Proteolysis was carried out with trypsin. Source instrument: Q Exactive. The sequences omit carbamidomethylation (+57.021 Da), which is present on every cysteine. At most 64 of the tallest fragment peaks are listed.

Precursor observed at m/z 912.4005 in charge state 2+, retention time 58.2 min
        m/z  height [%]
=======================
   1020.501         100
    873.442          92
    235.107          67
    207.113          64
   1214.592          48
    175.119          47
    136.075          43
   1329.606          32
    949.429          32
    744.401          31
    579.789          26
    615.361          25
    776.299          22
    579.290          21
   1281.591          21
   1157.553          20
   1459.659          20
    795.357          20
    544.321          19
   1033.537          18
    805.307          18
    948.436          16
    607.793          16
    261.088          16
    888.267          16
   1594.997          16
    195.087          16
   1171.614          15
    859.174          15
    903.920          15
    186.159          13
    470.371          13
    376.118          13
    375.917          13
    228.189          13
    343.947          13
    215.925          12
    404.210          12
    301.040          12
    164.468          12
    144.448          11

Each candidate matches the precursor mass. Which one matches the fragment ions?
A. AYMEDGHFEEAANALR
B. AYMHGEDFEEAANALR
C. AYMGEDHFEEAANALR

Option A. Matched ions (b and y): 13 for A, 8 for B and 10 for C.

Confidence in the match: confident, 99%
Explained peaks:
1020.501	y(9)
873.442	y(8)
235.107	b(2)
207.113	a(2)
1214.592	y(11)
175.119	y(1)
136.075	imm. Y
1329.606	y(12)
744.401	y(7)
579.789	y(10)²⁺ iso1
615.361	y(6)
579.290	y(10)²⁺
1157.553	y(10)
795.357	y(14)²⁺
544.321	y(5)
607.793	y(11)²⁺
261.088	int. ME
195.087	int. GH
376.118	int. MED